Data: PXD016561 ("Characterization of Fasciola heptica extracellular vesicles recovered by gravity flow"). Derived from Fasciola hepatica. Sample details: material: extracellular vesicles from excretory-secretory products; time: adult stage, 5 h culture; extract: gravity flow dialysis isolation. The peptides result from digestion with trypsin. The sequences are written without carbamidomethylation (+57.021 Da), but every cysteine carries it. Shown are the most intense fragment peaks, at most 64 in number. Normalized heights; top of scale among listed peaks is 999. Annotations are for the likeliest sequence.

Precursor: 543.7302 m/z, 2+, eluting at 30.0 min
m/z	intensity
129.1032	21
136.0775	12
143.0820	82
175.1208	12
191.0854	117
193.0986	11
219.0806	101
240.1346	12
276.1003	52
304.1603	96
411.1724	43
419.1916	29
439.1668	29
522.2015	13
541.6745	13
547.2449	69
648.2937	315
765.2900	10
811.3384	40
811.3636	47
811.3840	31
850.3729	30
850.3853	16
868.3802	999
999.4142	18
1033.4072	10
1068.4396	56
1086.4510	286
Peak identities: y7 at 868.3802, y5 at 648.2937, precursor at 1086.4510, a2 at 191.0854, b2 at 219.0806, y2 at 304.1603, y4 at 547.2449, b3 at 276.1003, y6 at 811.3636, a4 at 411.1724, y7-H2O at 850.3729, y3 at 419.1916, b4 at 439.1668, y8 at 999.4142, b5-H2O at 522.2015, imm. Y at 136.0775, y1 at 175.1208, b7-H2O at 765.2900
Peptide call: SMGYTQDER (0.99)
Elemental formula: C43H67N13O18S | Monoisotopic mass: 1085.4448 Da | Precursor error: +1.0 ppm | Explained intensity: 89% | Cleavages seen: 8 of 8 | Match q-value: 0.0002 | Stretches of unproven order: none